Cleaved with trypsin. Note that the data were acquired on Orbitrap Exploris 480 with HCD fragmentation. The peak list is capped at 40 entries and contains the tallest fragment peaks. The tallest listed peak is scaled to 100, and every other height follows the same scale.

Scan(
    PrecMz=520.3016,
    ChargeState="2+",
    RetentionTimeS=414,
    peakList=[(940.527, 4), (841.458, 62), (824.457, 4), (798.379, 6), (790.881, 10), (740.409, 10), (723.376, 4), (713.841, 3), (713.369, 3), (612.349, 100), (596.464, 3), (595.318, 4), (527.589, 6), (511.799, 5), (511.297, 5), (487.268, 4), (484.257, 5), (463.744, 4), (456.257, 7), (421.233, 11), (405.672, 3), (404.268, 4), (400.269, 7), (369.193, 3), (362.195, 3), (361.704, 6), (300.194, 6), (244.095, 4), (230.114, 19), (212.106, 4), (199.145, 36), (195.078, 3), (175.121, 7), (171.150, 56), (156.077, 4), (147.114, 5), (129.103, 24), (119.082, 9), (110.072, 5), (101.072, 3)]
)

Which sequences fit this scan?
VVTQPDRPK, probability 99%

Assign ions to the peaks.
612.349 y(5), 841.458 y(7), 171.150 a(2), 199.145 b(2), 129.103 y(1)-H2O, 230.114 internal-TQ, 421.233 y(7)^2, 740.409 y(6), 400.269 y(3), 361.704 y(6)-H2O^2, 300.194 b(3), 147.114 y(1), 511.799 precursor-H2O^2 iso1, 511.297 precursor-H2O^2, 212.106 internal-TQ-H2O, 595.318 y(5)-NH3, 940.527 y(8), 369.193 internal-PDR, 101.072 immonium Q, 362.195 y(6)-NH3^2

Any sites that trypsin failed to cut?
Zero.

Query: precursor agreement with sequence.
m/z calculated: 520.2984. Resulting error: +6.2 ppm.

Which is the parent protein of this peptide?
Methionyl-tRNA formyltransferase (fmt, A0A1M6BPJ3, Desulfofundulus thermosubterraneus), residues 29 to 37.